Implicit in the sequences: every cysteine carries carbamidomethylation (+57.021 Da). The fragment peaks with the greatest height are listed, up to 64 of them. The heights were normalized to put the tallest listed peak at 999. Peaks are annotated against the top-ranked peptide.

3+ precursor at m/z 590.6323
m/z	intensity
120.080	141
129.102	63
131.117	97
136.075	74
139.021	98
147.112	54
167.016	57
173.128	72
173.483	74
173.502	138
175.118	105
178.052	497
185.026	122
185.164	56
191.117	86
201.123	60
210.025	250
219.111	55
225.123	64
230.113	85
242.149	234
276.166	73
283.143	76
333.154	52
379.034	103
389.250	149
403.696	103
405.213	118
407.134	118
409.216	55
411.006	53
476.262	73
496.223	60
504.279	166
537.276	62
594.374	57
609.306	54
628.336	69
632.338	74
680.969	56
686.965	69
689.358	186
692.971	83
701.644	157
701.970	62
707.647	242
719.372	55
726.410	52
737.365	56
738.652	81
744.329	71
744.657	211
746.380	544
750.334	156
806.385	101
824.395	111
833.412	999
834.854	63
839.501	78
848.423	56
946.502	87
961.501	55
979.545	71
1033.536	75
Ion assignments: F immonium = 120.08 | Y immonium = 136.08 | internal SL-CO = 173.13 | y1 = 175.12 | internal SL = 201.12 | b2-NH3 = 225.12 | b2 = 242.15 | y2 = 276.17 | internal FGQ = 333.15 | y3 = 389.25 | b3 = 405.21 | internal QYFG = 496.22 | y4 = 504.28 | b5 = 609.31 | y5 = 632.34 | y6 = 689.36 | b6 = 737.37 | y7 = 746.38 | b7-H2O = 806.39 | b7 = 824.40 | y8 = 833.41 | y9 = 946.50 | y10 = 1033.54
Leading candidate: IQYFGQSLSGGQDLTR [very strong]
Theoretical neutral mass: 1768.8744 Da
Share of listed intensity explained: 47%
Precursor neutral mass: 1768.875 Da
Stretches of unproven order: I1-Q2, F4-G5

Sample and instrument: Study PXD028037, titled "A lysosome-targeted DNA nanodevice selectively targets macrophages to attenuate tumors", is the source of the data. Organism of origin: Mus musculus. Digestion: trypsin. Mass spectrometer: Orbitrap Fusion Lumos. Fragmentation method: HCD.